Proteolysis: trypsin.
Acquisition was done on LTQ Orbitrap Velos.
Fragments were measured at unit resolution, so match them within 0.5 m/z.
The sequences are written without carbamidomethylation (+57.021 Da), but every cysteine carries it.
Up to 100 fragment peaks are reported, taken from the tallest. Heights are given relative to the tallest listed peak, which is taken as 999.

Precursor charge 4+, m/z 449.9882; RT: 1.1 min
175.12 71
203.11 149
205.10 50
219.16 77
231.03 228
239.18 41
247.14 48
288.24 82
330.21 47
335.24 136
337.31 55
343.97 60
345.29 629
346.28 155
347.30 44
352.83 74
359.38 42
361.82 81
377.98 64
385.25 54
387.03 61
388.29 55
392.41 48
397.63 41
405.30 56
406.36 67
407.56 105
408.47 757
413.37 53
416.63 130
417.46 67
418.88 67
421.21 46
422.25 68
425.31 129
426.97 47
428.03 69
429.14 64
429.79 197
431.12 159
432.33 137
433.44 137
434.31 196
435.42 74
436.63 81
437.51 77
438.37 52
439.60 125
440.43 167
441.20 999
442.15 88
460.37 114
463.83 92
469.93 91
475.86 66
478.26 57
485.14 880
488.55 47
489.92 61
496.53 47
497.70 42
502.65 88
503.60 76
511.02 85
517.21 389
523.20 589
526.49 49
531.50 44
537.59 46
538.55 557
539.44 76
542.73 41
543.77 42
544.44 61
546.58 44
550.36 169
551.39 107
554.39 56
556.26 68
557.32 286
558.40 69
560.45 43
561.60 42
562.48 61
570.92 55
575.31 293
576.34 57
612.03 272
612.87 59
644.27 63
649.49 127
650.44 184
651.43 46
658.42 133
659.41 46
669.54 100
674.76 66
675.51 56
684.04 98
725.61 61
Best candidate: MVVTLIHPIAM(ox)DDGLR
Estimated confidence: 95%
Modifications: oxidation on M11; Matched intensity: 31%; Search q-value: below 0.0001
Peak annotations: 175.12 y1 | 288.24 y2 | 345.29 y3 | 460.37 y4 | 575.31 y5 | 361.82 y6²⁺ | 684.04 y12²⁺ | 523.20 y14³⁺ | 231.03 b2 | 330.21 b3 | 431.12 b4 | 538.55 b10²⁺ | 612.03 b11²⁺ | 669.54 b12²⁺ | 557.32 y5-H2O | 203.11 a2 | 502.65 b9²⁺ or y9²⁺ | 558.40 y5-H2O M+1 | 576.34 y5 M+1